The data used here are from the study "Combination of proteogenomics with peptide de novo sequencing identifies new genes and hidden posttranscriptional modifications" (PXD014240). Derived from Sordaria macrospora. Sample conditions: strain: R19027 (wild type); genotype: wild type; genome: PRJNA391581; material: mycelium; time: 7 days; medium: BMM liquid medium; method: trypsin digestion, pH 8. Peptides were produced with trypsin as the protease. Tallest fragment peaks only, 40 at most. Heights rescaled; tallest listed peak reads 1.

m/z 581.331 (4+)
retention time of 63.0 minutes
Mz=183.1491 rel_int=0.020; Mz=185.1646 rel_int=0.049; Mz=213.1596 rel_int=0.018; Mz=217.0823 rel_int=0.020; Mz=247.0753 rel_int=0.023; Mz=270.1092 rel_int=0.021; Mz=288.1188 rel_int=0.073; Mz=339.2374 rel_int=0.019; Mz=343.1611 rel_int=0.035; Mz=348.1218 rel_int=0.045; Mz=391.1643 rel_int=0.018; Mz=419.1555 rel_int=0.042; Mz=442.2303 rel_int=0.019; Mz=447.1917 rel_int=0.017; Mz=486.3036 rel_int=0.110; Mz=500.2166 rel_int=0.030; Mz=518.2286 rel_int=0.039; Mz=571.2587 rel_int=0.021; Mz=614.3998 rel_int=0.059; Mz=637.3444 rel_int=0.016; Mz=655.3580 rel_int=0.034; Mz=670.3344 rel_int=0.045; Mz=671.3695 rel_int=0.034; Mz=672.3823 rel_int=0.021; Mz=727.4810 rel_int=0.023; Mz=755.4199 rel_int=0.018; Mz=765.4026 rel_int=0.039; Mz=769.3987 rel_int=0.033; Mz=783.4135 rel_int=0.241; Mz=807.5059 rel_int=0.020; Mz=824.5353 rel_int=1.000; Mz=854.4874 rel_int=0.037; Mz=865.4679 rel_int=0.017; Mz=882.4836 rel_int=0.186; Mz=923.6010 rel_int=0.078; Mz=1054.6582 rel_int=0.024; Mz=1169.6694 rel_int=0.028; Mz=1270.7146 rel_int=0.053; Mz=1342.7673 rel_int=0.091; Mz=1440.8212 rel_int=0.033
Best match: LVGHTFQVVATDMVPIKPITR
Reliability: near certain
Explained intensity: 82%
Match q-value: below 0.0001
Protein: laccase (SMACR_08663, A0A8S8ZMV0)
Species: Sordaria macrospora
Precursor neutral mass: 2321.295 Da
Termini: one end was not made by the enzyme
Residues the ladder does not order: L1-V2, G3-F6, V9-A10, D12-M13, P18-R21
Interpreted peaks: 486.3036 -> y4 | 614.3998 -> y5 | 727.4810 -> y6 | 824.5353 -> y7 | 923.6010 -> y8 | 1169.6694 -> y10 | 1270.7146 -> y11 | 1440.8212 -> y13 | 213.1596 -> b2 | 655.3580 -> b6 | 783.4135 -> b7 | 882.4836 -> b8 | 807.5059 -> y7-17 | 637.3444 -> b6-18 | 765.4026 -> b7-18 | 185.1646 -> a2 | 755.4199 -> a7 | 854.4874 -> a8 | 217.0823 -> TD internal | 247.0753 -> DM internal | 270.1092 -> ATD-18 internal | 288.1188 -> ATD internal | 339.2374 -> PIK internal | 348.1218 -> TDM internal | 447.1917 -> TDMV internal